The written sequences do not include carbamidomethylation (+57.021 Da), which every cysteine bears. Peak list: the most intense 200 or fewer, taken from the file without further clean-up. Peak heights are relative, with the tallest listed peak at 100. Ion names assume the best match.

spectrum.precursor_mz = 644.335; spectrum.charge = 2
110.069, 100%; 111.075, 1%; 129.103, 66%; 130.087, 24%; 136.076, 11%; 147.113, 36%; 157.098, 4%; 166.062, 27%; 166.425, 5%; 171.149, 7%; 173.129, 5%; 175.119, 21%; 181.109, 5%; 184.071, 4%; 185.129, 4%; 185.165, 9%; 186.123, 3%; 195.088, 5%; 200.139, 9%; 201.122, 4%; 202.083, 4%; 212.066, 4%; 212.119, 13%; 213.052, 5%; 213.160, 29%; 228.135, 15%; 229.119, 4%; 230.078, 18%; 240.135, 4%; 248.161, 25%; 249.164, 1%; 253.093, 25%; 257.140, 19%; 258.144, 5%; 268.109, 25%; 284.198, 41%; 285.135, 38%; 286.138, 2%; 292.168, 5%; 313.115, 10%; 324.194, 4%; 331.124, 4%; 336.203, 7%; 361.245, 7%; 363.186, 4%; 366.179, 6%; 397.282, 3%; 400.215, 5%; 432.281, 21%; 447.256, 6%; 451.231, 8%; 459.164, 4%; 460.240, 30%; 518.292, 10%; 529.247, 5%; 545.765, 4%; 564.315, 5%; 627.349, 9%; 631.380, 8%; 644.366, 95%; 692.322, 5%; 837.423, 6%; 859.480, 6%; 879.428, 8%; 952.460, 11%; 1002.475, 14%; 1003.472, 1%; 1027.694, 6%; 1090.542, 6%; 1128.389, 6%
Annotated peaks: 110.07 is H immonium | 129.10 is y1-H2O | 130.09 is y1-NH3 | 136.08 is Y immonium | 147.11 is y1 | 171.15 is a2 | 258.14 is y2-H2O | 286.14 is TPS internal | 336.20 is b3 | 363.19 is y3 | 366.18 is HDI internal | 451.23 is b4 | 460.24 is y4 | 564.32 is b5 | 952.46 is y8
ID: VVHDIYTPSEK
Confidence in the match: high, 99%
Formula: C58H90N14O19
Monoisotopic mass: 1286.6507 Da
Order not shown by the fragments: V1-H3, Y6-T7, S9-E10

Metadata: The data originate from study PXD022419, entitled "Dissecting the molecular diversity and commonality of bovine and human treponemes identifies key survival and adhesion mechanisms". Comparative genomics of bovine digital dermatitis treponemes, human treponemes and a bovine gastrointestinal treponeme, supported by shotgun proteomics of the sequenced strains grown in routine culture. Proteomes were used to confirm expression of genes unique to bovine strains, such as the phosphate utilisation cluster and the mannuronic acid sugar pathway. Conditions of this sample: material: cell pellet. The enzyme used for digestion was trypsin. Data acquired on Q Exactive.